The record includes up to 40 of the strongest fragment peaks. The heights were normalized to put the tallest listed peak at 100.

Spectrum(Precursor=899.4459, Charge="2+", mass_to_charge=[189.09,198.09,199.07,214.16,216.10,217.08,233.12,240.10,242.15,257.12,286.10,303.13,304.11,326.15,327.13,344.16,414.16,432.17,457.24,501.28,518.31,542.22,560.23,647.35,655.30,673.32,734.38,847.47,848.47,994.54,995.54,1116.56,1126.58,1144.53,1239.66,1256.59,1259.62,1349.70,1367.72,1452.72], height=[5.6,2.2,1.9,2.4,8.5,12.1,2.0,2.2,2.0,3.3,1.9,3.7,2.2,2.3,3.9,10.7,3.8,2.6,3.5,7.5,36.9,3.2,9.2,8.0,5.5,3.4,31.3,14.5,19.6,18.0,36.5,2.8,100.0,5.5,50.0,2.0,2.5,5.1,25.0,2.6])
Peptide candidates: {"SESQQIMFLSEPFVR": "99%"}
PTMs: none
Molecular formula: C80H124N20O25S
Share of listed intensity explained: 41%
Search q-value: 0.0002
Protein: CBK1 kinase activator protein MOB2 (MOB2, P43563)
Taxon: Saccharomyces cerevisiae
Neutral mass: 1796.877 Da
Stretches of unproven order: S1-E2, P12-R15
Fragment ions: y4 at 518.31, y5 at 647.35, y6 at 734.38, y7 at 847.47, y8 at 994.54, b2 at 217.08, b3 at 304.11, b4 at 432.17, b5 at 560.23, b6 at 673.32, y4-17 at 501.28, y11-17 at 1349.70, b2-18 at 199.07, b3-18 at 286.10, b4-18 at 414.16, b5-18 at 542.22, b6-18 at 655.30, a2 at 189.09, SQQ-18 internal at 326.15, SQQ internal at 344.16, SQQI internal at 457.24

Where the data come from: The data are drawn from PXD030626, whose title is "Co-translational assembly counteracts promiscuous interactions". Sample from Saccharomyces cerevisiae. Strep-Tactin affinity pull-down eluates reduced (TCEP), alkylated (IAA), S-trap tryptic digestion, OASIS desalting; nano-LC C18 (50 cm) 90 min gradient, data-dependent HCD on Orbitrap Fusion Lumos. Recorded for this sample: material: affinity pull-down eluate. Proteolysis: trypsin. Acquisition was done on Orbitrap Fusion Lumos. Fragments with a clear isotope pattern were recalculated as singly charged ions.